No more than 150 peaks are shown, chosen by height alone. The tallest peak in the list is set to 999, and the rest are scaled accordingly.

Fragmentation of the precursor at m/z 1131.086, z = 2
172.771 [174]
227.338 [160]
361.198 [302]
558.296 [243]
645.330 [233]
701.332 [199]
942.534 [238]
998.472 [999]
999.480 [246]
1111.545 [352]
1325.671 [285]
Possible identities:
1. EVADPLGLELILPAEPGADWR, 60%
Peak identities: 361.198 y(2); 701.332 y(6); 998.472 y(9); 999.480 y(9) isotope; 1111.545 y(10)

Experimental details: Biological source: Paracoccus denitrificans PD1222. Sample conditions: strain: PD1222; material: cells; time: mid-exponential phase; extract: SDS lysate, tryptic peptides (SP3). Enzyme: trypsin. The mass spectrometer was Q Exactive.